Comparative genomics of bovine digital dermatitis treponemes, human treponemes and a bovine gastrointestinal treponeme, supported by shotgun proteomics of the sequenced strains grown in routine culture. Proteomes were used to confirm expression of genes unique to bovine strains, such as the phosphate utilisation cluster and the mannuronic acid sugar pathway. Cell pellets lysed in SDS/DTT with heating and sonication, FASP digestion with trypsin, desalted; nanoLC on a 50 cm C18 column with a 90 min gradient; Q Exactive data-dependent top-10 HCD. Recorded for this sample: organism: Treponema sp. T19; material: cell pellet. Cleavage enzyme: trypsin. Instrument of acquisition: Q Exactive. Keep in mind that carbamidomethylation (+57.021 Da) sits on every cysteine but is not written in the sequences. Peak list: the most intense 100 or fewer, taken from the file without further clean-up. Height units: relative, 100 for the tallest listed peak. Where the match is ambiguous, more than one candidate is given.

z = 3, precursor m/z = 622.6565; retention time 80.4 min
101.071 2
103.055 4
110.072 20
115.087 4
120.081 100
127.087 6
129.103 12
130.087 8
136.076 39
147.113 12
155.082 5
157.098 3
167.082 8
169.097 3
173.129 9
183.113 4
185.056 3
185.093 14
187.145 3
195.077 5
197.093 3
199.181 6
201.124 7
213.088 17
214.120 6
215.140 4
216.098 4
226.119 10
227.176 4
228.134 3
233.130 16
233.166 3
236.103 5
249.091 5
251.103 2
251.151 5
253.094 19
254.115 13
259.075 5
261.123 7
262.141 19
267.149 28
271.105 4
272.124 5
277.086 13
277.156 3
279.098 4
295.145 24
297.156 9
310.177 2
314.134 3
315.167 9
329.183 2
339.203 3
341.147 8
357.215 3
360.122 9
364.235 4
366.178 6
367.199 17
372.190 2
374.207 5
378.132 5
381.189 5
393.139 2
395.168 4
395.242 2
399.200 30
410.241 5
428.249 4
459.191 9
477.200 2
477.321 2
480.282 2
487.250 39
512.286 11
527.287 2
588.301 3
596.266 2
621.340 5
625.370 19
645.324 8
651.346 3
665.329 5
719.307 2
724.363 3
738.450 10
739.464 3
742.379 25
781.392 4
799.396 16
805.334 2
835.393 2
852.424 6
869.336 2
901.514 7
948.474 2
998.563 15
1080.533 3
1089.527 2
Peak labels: 147.113 (y1); 262.141 (y2); 487.250 (y4); 588.301 (y5); 645.324 (y6); 742.379 (y7); 799.396 (y8); 295.145 (b2); 665.329 (b6); 129.103 (y1-H2O); 130.087 (y1-NH3); 372.190 (y3-H2O); 724.363 (y7-H2O); 781.392 (y8-H2O); 267.149 (a2); 254.115 (internal PSS-H2O); 272.124 (internal PSS); 341.147 (internal PQD); 527.287 (internal PSSIAA); 596.266 (internal PGTPQD); 101.071 (imm Q); 120.081 (imm F)
Best match: FFVPSSIAAFGPGTPQDK
Estimated confidence: 0.99
Formula: C88H128N20O25
Calculated monoisotopic mass: 1864.9359 Da
Error: +6.3 ppm
Bond coverage: 9 of 17
Observed mass: 1864.948 Da
Likely interfering peptide: M[+15.9949]ETVYDNPYILIHDK [z=3] - 277.086 (b2); 378.132 (b3); 399.200 (y3); 477.200 (b4); 512.286 (y4); 625.370 (y5); 738.450 (y6); 869.336 (b7); 901.514 (y7); 998.563 (y8)